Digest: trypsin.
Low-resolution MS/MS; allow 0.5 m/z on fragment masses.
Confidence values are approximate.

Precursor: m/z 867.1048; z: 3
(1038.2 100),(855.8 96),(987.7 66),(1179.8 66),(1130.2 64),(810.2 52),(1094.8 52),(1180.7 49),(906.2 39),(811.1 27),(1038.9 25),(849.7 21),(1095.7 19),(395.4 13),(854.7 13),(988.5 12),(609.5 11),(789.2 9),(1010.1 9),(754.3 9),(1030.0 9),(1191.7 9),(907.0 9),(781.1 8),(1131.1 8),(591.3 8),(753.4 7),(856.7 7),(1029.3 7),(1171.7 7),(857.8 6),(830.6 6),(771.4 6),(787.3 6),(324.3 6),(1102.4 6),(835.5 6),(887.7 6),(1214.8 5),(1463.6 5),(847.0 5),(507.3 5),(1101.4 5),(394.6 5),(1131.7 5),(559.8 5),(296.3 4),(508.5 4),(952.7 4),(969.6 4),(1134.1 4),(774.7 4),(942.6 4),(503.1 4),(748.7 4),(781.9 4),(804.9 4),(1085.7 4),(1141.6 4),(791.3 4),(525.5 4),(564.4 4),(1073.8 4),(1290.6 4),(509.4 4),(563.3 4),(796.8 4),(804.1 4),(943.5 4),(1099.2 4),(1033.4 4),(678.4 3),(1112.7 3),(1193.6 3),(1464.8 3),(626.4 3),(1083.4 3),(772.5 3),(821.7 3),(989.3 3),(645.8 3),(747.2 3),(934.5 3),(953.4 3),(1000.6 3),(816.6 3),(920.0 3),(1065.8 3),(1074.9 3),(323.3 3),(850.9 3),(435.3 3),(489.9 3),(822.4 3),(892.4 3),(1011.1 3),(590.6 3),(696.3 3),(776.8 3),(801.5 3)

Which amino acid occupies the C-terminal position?
K (lysine).

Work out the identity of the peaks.
563.3 -> y5; 678.4 -> y6 +D; 791.3 -> y7 +I; 1033.4 -> y9 +NQ; 1463.6 -> y14; 789.2 -> y15^2 +I; 906.2 -> y17^2 +PH; 987.7 -> y18^2 +Y; 1038.2 -> y19^2 +T; 1094.8 -> y20^2 +L; 1130.2 -> y21^2 +A; 1179.8 -> y22^2 +V; 626.4 -> b6; 1193.6 -> b11; 507.3 -> b5-H2O; 609.5 -> b6-NH3; 771.4 -> b7-H2O; 1010.1 -> b19-H2O^2; 395.4 -> b7^2 or b4-NH3; 1191.7 -> b22^2 or y11; 1464.8 -> y14+i

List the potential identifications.
QIVALTYPHIGNTGTNQIDEESAK
Confidence: secure

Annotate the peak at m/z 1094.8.
The ion y20^2 accounts for m/z 1094.8: the last 20 residues (LTYPHIGNTGTNQIDEESAK), charge 2+.